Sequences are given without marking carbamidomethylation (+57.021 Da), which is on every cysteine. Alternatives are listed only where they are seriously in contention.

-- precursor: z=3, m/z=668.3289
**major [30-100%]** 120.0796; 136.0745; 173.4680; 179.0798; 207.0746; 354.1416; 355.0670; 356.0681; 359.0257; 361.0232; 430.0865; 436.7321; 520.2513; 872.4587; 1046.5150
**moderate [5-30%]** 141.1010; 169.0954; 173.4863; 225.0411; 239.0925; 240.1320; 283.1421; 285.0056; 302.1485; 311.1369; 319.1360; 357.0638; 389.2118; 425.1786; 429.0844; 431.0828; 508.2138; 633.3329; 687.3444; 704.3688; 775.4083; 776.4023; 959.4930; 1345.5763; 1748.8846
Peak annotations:
389.2118 y(4)
520.2513 y(5) +M
633.3329 y(6) +I
704.3688 y(7) +A
775.4083 y(8) +A
872.4587 y(9) +P
436.7321 y(9)^2+
959.4930 y(10) +S
1046.5150 y(11) +S
207.0746 b(1) +[+43.0058]-Y
354.1416 b(2) +F
425.1786 b(3) +A
687.3444 y(7)-NH3
508.2138 b(4)-H2O
179.0798 a(1)
141.1010 internal PA-CO
169.0954 internal PA
240.1320 internal PAA
302.1485 internal IMG
319.1360 internal FGN
120.0796 F immonium
136.0745 Y immonium
Peptide: [+43.0058]-YFATFGNLSSPAAIMGNAK [90%]
Mods: carbamylation on the N-terminus | Calculated monoisotopic mass: 2001.9618 Da | Precursor error: +1.5 ppm | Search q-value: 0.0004 | Source protein: Hemoglobin subunit beta-like protein (ROHU_017594, A0A498MT06) | Protein positions: 42-60 | Protein's organism: Labeo rohita | Observed mass: 2001.965 Da

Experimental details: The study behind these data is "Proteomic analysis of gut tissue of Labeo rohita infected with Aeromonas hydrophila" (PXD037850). Organism(s): Labeo rohita. Sample details: material: intestine tissue; treatment: vehicle (PBS injection); time: 48 hours post infection. The peptides result from digestion with trypsin. Spectra from Orbitrap Fusion, fragmentation method HCD.